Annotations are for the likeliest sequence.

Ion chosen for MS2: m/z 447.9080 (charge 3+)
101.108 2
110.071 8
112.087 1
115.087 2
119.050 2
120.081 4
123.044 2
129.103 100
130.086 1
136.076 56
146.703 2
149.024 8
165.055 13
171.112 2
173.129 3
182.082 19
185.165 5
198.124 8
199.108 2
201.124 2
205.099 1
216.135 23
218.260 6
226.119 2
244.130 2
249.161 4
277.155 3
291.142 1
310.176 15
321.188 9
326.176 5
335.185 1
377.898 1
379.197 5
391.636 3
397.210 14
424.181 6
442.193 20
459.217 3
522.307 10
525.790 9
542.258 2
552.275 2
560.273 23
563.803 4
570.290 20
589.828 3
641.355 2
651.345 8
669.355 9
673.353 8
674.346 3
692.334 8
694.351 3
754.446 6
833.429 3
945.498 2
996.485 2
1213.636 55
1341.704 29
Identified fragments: y1 +Y at 182.082 | y2 +K at 310.176 | y3 +S at 397.210 | y3²⁺ at 199.108 | y4 +Y at 560.273 | y5 +I at 673.353 | b4 at 442.193 | b5 +K at 570.290 | b6 +V at 669.355 | b6²⁺ at 335.185 | b8 +IY at 945.498 | y3-H2O at 379.197 | y4-H2O at 542.258 | y9-NH3²⁺ at 563.803 | y10-NH3 at 1213.636 | b4-H2O at 424.181 | b5-H2O at 552.275 | b6-H2O at 651.345 | b6-H2O²⁺ at 326.176 | parent at 1341.704 | internal-SK-H2O at 198.124 | internal-SK at 216.135 | internal-KD at 244.130 | internal-IY-CO at 249.161 | internal-IY at 277.155 | Imm-K at 101.108 | Imm-Y at 136.076
Likeliest peptide: [Gln->pyro-Glu]-QSKDKVIYSKY [almost certain, 99%]
Modifications: cyclisation to pyroglutamate on the N-terminus
Elemental formula: C62H96N14O19
Calculated monoisotopic mass: 1340.6976 Da
Precursor mass error: +3.4 ppm
Intensity explained: 60%
Backbone bonds with an ion: 7 of 10
Organism: Homo sapiens
Measured neutral mass: 1340.702 Da

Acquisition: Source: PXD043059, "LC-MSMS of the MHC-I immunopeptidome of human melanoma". Derived from Homo sapiens. Protease treatment was omitted before the peptides were measured. Instrument for these spectra: orbitrap.